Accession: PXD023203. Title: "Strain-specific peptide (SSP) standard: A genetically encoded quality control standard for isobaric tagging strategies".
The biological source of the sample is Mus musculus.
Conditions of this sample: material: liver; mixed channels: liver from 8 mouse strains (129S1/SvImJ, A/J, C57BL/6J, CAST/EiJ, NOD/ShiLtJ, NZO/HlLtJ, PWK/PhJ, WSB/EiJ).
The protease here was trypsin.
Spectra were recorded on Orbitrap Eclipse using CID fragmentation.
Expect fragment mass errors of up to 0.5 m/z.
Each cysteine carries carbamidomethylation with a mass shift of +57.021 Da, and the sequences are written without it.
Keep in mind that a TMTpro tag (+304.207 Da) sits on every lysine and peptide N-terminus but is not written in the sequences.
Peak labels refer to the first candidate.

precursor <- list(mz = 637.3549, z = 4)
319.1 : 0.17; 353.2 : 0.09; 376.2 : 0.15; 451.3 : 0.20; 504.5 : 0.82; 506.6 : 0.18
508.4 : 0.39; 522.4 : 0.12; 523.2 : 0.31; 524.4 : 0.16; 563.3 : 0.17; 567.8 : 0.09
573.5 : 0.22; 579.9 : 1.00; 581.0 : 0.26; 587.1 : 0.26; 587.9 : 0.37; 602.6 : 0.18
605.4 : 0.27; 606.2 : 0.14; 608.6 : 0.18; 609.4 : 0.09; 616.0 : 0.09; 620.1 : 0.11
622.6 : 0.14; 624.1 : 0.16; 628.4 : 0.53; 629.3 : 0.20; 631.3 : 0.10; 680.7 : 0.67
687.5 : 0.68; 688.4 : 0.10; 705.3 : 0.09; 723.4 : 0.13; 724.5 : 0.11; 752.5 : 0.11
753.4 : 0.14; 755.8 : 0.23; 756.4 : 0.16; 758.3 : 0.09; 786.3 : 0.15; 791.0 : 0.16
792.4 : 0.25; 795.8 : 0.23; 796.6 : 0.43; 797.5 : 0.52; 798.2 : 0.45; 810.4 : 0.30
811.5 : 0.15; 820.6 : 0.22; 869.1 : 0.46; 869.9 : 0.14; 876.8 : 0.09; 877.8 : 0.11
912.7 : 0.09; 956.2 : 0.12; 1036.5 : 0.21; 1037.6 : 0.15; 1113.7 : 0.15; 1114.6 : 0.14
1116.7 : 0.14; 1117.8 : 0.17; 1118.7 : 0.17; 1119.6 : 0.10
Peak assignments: b(1) (376.2), y(1) (451.3), y(11) 3+ (504.5), y(2) (508.4), b(2) (523.2), y(13) 3+ (579.9), b(16) 3+ (680.7), y(10) 2+ (687.5), b(4) (723.4), y(11) 2+ (755.8), b(5)-H2O (792.4), b(5) (810.4), b(5) M+1 (811.5), y(12) 2+ or b(12) 2+ (820.6), y(13) 2+ (869.1), y(14) 2+ (912.7), y(15) 2+ (956.2), b(7) (1036.5), b(7) M+1 (1037.6)
Suggested sequence: AFLSSPEHVNRPINGN(+0.98)GK [probable]; else AFLSSPEHVNRPIN(+0.98)GNGK [outside chance]
The peaks do not settle the modification site.
Modifications: deamidation on N16 | Precursor error: +0.3 ppm | Matched intensity: 44% | Backbone bonds with an ion: 9 of 17 | Observed mass: 2545.390 Da